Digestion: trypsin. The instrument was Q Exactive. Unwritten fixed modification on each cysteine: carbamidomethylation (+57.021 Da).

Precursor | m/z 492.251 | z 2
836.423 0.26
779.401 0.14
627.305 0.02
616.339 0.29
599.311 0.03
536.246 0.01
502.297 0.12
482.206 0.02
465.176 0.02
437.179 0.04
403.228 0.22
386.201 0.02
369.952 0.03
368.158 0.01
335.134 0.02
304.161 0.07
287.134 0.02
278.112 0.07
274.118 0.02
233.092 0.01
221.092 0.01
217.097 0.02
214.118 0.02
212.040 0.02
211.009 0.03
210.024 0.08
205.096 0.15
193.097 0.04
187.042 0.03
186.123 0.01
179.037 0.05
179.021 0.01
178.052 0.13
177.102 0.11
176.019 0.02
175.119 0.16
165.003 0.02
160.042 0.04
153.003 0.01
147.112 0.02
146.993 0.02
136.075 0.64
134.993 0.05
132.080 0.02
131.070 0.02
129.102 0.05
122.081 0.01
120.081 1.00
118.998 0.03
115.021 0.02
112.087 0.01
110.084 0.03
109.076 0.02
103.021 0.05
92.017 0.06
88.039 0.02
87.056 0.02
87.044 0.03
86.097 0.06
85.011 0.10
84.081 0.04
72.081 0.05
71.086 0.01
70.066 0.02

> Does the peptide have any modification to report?
No modifications to list.

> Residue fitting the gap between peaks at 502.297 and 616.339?
A residue mass of 114.043, that of asparagine (N), matches the observed gap of 114.042.

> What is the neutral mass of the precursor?
Take the m/z, subtract 1.00728, multiply what remains by 2, and you get 982.487 Da.

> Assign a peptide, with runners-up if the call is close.
FGYNVVER (confidence 0.99)

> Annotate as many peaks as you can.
{"y1": 175.119, "y2": 304.161, "y3": 403.228, "y4": 502.297, "y5": 616.339, "y6": 779.401, "y7": 836.423, "b2": 205.096, "b3": 368.158, "b4": 482.206, "y2-NH3": 287.134, "y3-NH3": 386.201, "y5-NH3": 599.311, "b4-NH3": 465.176, "a2": 177.102, "internal NV-CO": 186.123, "internal GY-CO": 193.097, "internal NV": 214.118, "internal GY": 221.092, "internal YN": 278.112, "internal GYN": 335.134, "V immonium": 72.081, "N immonium": 87.056, "R-NH3 immonium": 112.087, "F immonium": 120.081, "Y immonium": 136.075}

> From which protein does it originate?
Methionine aminopeptidase 1B, chloroplastic (MAP1B, Q9FV52), residues 279 to 286; the same sequence is also encoded elsewhere (other genes: 4).

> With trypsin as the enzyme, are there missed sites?
Missed sites: 0.

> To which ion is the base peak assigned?
m/z 120.081 is assigned as F immonium, that is, the immonium ion of phenylalanine.